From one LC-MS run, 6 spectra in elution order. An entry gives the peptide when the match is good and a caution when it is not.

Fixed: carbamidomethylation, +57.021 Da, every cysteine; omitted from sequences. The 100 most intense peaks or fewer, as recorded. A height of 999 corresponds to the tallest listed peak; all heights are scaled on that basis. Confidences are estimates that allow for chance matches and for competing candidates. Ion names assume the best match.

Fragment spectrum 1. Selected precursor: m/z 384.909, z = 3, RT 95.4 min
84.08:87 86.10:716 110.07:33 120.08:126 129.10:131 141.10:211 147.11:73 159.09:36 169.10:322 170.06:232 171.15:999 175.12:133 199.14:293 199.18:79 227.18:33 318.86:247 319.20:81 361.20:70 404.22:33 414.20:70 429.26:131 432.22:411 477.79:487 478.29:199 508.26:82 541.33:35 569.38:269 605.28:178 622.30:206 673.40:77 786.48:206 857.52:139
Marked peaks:
- 147.11: y1 +K
- 673.40: y5
- 786.48: y6 +L
- 857.52: y7 +A
- 429.26: y7(2+)
- 477.79: y8(2+) +P
- 318.86: y8(3+)
- 199.14: b2 +VV
- 129.10: y1-18
- 171.15: a2
- 141.10: int. PA-28
- 169.10: int. PA
- 84.08: imm. K-17
- 86.10: imm. L/I
- 319.20: y8(3+) iso1
- 478.29: y8(2+) iso1
What it could be: {"VVPALQELRK": "99%"}
Theoretical neutral mass: 1151.7026 Da; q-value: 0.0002

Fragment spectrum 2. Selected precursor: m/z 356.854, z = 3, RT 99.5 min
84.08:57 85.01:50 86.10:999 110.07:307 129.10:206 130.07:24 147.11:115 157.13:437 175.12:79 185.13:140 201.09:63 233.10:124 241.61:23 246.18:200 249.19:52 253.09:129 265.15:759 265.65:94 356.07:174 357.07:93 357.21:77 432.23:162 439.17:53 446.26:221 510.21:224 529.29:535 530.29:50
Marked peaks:
- 147.11: y1 +K
- 246.18: y2 +V
- 446.26: y4 +AE
- 253.09: b2 +HD
- 439.17: b3 +W
- 510.21: b4 +A
- 129.10: y1-18
- 357.21: y3-18
- 157.13: int. AL-28
- 185.13: int. AL
- 201.09: int. AE
- 84.08: imm. K-17
- 86.10: imm. L/I
- 110.07: imm. H
What it could be: {"HDWALAEVK": "99%"}
Theoretical neutral mass: 1067.5400 Da; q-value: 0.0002

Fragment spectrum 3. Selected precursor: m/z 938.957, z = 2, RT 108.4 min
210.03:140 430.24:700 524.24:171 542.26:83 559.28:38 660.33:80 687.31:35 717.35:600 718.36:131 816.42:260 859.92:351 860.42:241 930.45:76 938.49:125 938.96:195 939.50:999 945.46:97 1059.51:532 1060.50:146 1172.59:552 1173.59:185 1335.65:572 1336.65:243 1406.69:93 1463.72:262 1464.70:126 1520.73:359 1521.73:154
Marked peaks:
- 430.24: y4
- 559.28: y5 +E
- 660.33: y6 +T
- 717.35: y7 +G
- 816.42: y8 +V
- 945.46: y9 +E
- 1059.51: y10 +N
- 1172.59: y11 +L
- 1335.65: y12 +Y
- 1406.69: y13 +A
- 1463.72: y14 +G
- 1520.73: y15 +G
- 859.92: y17(2+) +PT
- 542.26: b7
- 524.24: b7-18
- 687.31: b8-18
- 930.45: precursor-17(2+)
- 718.36: y7 iso1
- 860.42: y17(2+) iso1
- 1336.65: y12 iso1
- 1521.73: y15 iso1
What it could be: {"TGPTGGAYLNEVGTEPASR": "99%"}
Theoretical neutral mass: 1875.8963 Da; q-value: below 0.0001

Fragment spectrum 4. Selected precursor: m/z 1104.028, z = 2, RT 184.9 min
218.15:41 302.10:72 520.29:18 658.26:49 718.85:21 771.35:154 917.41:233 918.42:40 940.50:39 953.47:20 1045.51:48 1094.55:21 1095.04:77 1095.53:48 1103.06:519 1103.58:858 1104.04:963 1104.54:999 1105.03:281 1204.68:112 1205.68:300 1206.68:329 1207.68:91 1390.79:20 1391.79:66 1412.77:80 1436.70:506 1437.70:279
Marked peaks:
- 218.15: y2 +AK
- 917.41: y9
- 1045.51: y10 +K
- 1436.70: y13 +PFF
- 718.85: y13(2+)
- 953.47: y17(2+)
- 302.10: b3 +DAD
- 658.26: b6 +LEN
- 771.35: b7 +L
- 1095.04: precursor-18(2+)
- 520.29: int. PFFK
- 918.42: y9 iso1
- 1095.53: precursor-18(2+) iso1
- 1437.70: y13 iso1
What it could be: {"DADLENLPFFKPEEGSAEAK": "90%"}
Theoretical neutral mass: 2206.0430 Da; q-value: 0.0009

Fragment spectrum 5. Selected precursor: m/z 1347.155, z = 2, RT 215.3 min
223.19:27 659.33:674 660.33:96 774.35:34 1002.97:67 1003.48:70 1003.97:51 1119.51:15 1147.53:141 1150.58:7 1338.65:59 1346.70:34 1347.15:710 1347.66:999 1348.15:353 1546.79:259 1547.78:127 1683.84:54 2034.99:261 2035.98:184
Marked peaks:
- 659.33: y5
- 774.35: y6 +D
- 1150.58: y9 +TFK
- 1546.79: y12 +PWL
- 1683.84: y13 +H
- 1147.53: b10
- 2034.99: b17
- 1338.65: precursor-17(2+)
- 1347.15: precursor(2+)
- 660.33: y5 iso1
- 1347.66: precursor(2+) iso1
- 1348.15: precursor(2+) iso2
- 1547.78: y12 iso1
- 2035.98: b17 iso1
What it could be: {"MLSMLFETGHPWLTFKDPCNLR": "60%"}

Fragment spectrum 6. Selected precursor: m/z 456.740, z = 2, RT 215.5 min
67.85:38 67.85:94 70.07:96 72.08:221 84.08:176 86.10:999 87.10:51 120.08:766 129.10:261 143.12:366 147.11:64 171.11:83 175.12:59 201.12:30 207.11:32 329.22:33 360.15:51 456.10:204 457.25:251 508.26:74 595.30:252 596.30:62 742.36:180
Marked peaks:
- 175.12: y1 +R
- 508.26: y3 +WF
- 595.30: y4 +S
- 742.36: y5 +F
- 171.11: b2 +GL
- 143.12: a2
- 86.10: imm. L/I
- 120.08: imm. F
- 87.10: imm. L/I iso1
- 596.30: y4 iso1
What it could be: {"GLFSWFR": "98%"}
Theoretical neutral mass: 911.4654 Da; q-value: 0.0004

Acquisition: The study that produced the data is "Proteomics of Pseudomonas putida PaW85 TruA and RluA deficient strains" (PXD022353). In terms of species, the sample is from Pseudomonas putida KT2440. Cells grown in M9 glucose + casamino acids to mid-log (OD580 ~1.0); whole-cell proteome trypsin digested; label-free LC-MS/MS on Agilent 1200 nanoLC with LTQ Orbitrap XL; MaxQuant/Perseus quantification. Sample details: strain: PaW85 (KT2440 isogenic); material: whole cells; genotype: rluA deletion; medium: M9 glucose + casamino acids; time: mid-log phase. Peptides were produced with trypsin as the protease. Spectrometer: LTQ Orbitrap XL.